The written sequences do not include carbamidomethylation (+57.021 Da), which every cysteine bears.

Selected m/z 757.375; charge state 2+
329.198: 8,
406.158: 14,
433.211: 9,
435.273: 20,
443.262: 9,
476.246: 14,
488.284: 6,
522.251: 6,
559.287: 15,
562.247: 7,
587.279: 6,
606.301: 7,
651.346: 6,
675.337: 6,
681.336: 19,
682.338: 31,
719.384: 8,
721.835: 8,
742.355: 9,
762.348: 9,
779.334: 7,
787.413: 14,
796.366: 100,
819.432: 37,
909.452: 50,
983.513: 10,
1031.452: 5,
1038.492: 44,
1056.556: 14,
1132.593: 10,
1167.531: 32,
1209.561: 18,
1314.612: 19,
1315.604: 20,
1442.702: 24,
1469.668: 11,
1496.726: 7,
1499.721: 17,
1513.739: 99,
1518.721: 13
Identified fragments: {"y3": 435.273, "y5": 681.336, "y6": 796.366, "y7": 909.452, "y8": 1038.492, "y9": 1167.531, "y10": 1314.612, "y11": 1442.702, "b4": 476.246, "y6-NH3": 779.334, "b3-H2O": 329.198, "b5-H2O": 587.279, "precursor": 1513.739, "int(FEE)": 406.158, "y10 M+1": 1315.604}
Interpretation: AKFEELN[Deamidated]MDLFR [almost certain, 98%]
Elemental formula: C68H104N16O21S
Explained intensity: 62%
Bonds covered: 8 of 11
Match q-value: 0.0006
Protein: Endoplasmic reticulum chaperone BiP (Hspa5, P20029)
Observed mass: 1512.735 Da
Order taken from the database: M8-D9, L10-R12

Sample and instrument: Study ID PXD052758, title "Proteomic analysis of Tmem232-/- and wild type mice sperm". Species sampled: Mus musculus. Sample details: material: sperm from caudal epididymis; time: 8 weeks old; multiplexed genotypes: Tmem232 knockout and wild type. Peptides were generated by digestion with trypsin. MS instrument: timsTOF Pro. Multiply charged fragments may be listed at their singly charged m/z, since the data were charge-deconvoluted.